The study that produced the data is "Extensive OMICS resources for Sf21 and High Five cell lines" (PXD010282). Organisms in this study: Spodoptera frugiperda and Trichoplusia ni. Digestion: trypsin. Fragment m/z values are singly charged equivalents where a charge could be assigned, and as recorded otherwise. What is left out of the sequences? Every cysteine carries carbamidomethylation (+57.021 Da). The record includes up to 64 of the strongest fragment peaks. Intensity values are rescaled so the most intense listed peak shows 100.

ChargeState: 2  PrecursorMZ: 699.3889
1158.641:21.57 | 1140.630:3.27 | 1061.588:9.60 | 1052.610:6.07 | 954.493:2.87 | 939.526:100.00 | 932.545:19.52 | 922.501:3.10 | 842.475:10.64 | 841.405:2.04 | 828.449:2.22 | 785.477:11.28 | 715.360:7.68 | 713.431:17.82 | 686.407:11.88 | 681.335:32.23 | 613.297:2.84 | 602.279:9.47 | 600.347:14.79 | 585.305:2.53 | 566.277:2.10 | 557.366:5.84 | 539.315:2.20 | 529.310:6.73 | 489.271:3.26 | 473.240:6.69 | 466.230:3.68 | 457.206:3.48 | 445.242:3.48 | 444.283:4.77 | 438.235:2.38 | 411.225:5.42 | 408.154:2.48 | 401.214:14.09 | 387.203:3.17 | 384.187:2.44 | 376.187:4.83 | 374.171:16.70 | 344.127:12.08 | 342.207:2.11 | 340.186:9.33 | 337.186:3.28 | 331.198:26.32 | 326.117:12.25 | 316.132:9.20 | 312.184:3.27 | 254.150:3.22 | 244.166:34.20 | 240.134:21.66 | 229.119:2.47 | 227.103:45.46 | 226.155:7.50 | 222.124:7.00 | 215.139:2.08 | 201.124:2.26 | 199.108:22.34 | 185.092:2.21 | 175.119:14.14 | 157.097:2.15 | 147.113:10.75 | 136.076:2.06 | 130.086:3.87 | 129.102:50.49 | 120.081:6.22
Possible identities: {"(-17.03)-QKPEFVEIISPK": "99%"}
Theoretical neutral mass: 1396.7602 Da
Explained intensity: 45%
Bond coverage: 10 of 11
Order not fixed by the main ion series: Q1-K2
Interpreted peaks: 120.081 is imm F | 129.102 is y1-18 | 130.086 is y1-17 | 147.113 is y1 | 222.124 is b2-18 | 226.155 is y2-18 | 240.134 is b2 | 244.166 is y2 | 331.198 is y3 | 337.186 is b3 | 374.171 is int. PEF | 376.187 is int. EFV | 438.235 is a4 | 444.283 is y4 | 466.230 is b4 | 473.240 is int. PEFV | 489.271 is int. FVEI | 557.366 is y5 | 585.305 is a5 | 602.279 is int. PEFVE | 613.297 is b5 | 686.407 is y6 | 785.477 is y7 | 841.405 is b7 | 932.545 is y8 | 954.493 is b8 | 1061.588 is y9 | 1140.630 is y10-18 | 1158.641 is y10